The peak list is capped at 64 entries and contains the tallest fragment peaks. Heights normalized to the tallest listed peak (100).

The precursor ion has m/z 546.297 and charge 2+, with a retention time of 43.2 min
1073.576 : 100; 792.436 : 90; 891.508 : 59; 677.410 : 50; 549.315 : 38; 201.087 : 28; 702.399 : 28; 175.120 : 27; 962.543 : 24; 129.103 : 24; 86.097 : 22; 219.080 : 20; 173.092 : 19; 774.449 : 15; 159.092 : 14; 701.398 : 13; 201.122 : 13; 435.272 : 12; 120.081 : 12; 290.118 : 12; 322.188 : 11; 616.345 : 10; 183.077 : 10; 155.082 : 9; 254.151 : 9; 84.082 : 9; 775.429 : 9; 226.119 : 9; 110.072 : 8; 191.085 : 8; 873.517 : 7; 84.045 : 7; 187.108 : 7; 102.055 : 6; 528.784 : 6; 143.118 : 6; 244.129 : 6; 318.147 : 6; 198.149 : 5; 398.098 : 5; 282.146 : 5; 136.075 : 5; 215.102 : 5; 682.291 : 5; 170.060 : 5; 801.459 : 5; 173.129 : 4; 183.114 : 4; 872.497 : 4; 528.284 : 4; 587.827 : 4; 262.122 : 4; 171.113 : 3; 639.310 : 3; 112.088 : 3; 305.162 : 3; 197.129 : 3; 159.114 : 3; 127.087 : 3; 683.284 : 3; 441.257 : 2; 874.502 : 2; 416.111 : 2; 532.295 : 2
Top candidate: EAVDKNIFR
Estimated confidence: 99%
Mods: none | Intensity explained: 54% | Backbone bonds with an ion: 8 of 8 | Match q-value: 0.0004 | Taxon: Homo sapiens | Neutral mass: 1090.579 Da | Order taken from the database: none
Interpreted peaks: 84.045 (Imm-E-H2O), 84.082 (Imm-K-NH3), 86.097 (Imm-L/I), 102.055 (a1), 112.088 (Imm-R-NH3), 120.081 (Imm-F), 143.118 (internal-AV-CO), 171.113 (internal-AV), 173.092 (a2), 175.120 (y1), 183.077 (b2-H2O), 187.108 (internal-VD-CO), 201.087 (b2), 215.102 (internal-VD), 244.129 (internal-DK), 282.146 (b3-H2O), 305.162 (y2-NH3), 322.188 (y2), 435.272 (y3), 549.315 (y4), 639.310 (b6-H2O), 677.410 (y5), 792.436 (y6), 891.508 (y7), 962.543 (y8)

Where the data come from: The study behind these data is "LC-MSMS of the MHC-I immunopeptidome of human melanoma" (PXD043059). Derived from Homo sapiens. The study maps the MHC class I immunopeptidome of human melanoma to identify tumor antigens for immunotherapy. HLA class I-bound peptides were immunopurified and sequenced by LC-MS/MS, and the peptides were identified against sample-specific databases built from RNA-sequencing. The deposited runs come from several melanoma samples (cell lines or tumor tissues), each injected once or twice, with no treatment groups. The sample: extract: MHC class I immunoprecipitated peptides. No protease step here; the peptides were measured undigested. Instrument of acquisition: orbitrap.